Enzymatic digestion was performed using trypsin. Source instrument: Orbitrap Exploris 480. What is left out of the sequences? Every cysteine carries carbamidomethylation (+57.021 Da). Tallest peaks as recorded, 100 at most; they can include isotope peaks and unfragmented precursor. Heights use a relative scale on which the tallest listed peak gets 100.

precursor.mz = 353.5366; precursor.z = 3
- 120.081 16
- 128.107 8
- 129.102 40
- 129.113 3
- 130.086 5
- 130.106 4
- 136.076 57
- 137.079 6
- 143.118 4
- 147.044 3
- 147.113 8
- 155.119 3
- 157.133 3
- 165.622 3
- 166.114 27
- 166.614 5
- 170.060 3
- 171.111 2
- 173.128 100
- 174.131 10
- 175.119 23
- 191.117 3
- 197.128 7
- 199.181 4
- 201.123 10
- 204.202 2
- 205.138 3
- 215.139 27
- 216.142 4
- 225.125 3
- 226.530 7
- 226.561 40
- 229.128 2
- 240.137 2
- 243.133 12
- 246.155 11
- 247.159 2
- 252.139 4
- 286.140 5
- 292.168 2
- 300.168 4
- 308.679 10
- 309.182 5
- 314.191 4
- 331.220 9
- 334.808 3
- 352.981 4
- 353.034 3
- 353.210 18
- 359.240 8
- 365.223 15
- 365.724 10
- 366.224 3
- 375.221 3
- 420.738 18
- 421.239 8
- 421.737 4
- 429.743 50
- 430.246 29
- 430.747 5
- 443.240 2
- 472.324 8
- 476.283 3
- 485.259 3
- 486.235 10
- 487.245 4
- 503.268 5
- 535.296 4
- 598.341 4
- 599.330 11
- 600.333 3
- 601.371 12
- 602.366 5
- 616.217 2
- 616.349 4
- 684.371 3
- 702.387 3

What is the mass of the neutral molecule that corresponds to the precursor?
Neutral mass: 1057.588 Da; formula: (m/z − 1.00728) × 3.

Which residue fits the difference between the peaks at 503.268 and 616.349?
The interval measures 113.081 and matches leucine or isoleucine (L/I), residue mass 113.084.

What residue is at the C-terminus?
That is arginine (R).

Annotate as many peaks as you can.
175.119: y1
331.220: y2
166.114: y2^2
503.268: y4
252.139: y4^2
616.349: y5
308.679: y5^2
365.223: y6^2
429.743: y7^2
201.123: b2
314.191: y2-NH3
485.259: y4-H2O
243.133: y4-H2O^2
598.341: y5-H2O
599.330: y5-NH3
300.168: y5-NH3^2
420.738: y7-H2O^2
173.128: a2
143.118: int. IG-CO
171.111: int. IG
286.140: int. IGD
129.113: immonium R
166.614: y2^2+i
174.131: a2+i
309.182: y5^2+i
365.724: y6^2+i
366.224: y6^2+2i
421.239: y7-H2O^2+i
421.737: y7-H2O^2+2i
430.246: y7^2+i
430.747: y7^2+2i
600.333: y5-NH3+i

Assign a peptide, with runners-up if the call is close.
1) SIEIIGDRR (prob. 0.99)